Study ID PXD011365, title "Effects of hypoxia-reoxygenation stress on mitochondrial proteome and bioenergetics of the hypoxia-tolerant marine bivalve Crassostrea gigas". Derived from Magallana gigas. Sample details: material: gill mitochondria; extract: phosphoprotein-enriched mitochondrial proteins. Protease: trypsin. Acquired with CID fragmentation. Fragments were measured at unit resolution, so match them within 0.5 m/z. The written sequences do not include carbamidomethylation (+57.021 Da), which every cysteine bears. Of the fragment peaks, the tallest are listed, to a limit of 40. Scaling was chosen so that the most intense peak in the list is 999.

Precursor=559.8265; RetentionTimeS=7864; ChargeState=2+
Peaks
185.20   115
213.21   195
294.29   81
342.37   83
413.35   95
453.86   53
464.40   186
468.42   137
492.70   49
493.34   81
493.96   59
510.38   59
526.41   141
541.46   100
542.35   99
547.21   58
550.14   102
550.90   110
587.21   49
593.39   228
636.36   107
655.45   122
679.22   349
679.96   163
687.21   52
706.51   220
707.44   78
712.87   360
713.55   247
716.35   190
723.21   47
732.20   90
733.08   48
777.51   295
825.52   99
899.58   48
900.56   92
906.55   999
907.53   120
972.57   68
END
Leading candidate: VLEALEGIFK
Reliability: almost certain
Elemental formula: C53H87N11O15
Explained intensity: 57%
Bonds covered: 8 of 9
Observed mass: 1117.638 Da
Peak annotations: 185.20 [a2+]; 213.21 [b2+]; 294.29 [y2+]; 342.37 [b3+]; 413.35 [b4+]; 453.86 [y8++]; 464.40 [y4+]; 510.38 [y9++]; 526.41 [b5+]; 550.90 [p-H2O++]; 593.39 [y5+]; 655.45 [b6+]; 706.51 [y6+]; 707.44 [y6+ iso1]; 777.51 [y7+]; 825.52 [b8+]; 906.55 [y8+]; 907.53 [y8+ iso1]; 972.57 [b9+]